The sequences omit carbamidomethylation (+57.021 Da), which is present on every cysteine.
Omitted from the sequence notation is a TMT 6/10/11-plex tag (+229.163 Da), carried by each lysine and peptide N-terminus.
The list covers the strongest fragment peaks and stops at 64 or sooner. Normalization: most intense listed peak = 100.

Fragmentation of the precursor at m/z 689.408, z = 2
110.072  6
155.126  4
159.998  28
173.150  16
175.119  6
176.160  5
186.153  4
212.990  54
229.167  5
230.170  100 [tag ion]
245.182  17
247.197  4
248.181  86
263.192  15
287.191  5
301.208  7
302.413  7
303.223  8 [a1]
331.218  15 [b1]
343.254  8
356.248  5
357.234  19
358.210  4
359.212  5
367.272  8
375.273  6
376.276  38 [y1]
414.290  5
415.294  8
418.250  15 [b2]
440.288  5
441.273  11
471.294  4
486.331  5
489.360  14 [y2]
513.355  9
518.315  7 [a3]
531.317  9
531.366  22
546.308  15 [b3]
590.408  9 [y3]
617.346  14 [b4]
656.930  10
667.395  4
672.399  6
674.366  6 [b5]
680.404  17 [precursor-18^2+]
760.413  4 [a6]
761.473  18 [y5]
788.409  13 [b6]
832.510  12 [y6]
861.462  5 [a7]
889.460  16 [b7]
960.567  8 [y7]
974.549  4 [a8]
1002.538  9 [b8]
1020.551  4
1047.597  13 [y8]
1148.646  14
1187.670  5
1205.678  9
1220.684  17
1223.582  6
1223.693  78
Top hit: TSQAGNTLK (99%)
Mods: only the fixed ones | Formula: C53[13C]8H106N14[15N]2O19 | Bonds covered: 8 of 8 | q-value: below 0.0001 | Measured neutral mass: 1376.801 Da | Order not fixed by the main ion series: none

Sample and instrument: The sample under study is from Synechococcus elongatus PCC 7942 = FACHB-805. The study installs and optimizes an orthogonal degron system for inducible, controlled protein degradation in the cyanobacterium Synechococcus elongatus PCC 7942. Proteome-wide effects were assessed by TMT-labelled quantitative proteomics comparing uninduced cultures with cultures induced for 2 h and 4 h, three replicates each, all multiplexed in one run. Recorded for this sample: strain: PCC 7942; method: TMT labelling, nanoLC-MS/MS Q Exactive HF-X, HCD DDA; mixed conditions: uninduced, 2 h induced, 4 h induced degron system (3 replicates each). Proteins were digested with trypsin.